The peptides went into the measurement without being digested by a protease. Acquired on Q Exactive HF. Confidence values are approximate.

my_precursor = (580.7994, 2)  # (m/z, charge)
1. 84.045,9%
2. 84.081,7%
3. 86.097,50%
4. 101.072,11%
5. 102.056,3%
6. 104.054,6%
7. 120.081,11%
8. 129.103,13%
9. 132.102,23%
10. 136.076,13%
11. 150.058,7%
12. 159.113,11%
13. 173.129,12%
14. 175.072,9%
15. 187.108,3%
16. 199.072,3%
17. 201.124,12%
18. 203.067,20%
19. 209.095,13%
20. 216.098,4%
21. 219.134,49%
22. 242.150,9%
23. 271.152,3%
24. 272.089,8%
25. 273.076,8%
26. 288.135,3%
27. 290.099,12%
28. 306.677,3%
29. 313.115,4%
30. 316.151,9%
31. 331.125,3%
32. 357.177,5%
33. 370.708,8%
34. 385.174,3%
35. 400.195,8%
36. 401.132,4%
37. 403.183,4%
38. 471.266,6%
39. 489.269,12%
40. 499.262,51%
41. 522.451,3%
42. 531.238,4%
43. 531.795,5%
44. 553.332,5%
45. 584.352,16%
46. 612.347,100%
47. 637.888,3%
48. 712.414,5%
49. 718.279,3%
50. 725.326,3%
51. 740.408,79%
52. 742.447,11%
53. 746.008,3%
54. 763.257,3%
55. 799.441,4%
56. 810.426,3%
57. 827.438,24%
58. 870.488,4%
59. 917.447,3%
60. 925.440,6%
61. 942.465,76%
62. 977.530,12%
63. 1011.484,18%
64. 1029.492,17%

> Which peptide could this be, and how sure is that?
NREVIQSDSL (confidence 99%)

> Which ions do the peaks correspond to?
132.10 = y1, 219.13 = y2, 271.15 = b2, 400.20 = b3, 499.26 = b4, 612.35 = b5, 306.68 = b5++, 740.41 = b6, 370.71 = b6++, 827.44 = b7, 942.47 = b8, 1029.49 = b9, 201.12 = y2-H2O, 316.15 = y3-H2O, 403.18 = y4-H2O, 531.24 = y5-H2O, 925.44 = b8-NH3, 1011.48 = b9-H2O, 471.27 = a4, 584.35 = a5, 712.41 = a6, 799.44 = a7, 175.07 = int(SD-CO), 203.07 = int(SD), 216.10 = int(QS), 242.15 = int(IQ), 272.09 = int(SDS-H2O), 290.10 = int(SDS), 313.12 = int(QSD-H2O), 331.13 = int(QSD), 84.05 = immonium E-H2O, 86.10 = immonium L/I, 101.07 = immonium Q, 102.06 = immonium E

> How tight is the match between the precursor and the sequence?
Theory gives m/z 580.7989; the error is then +0.8 ppm.

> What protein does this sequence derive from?
Protein disulfide-isomerase A6 (PDIA6, Q15084), residues 36 to 45.

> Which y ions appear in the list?
y1 and y2.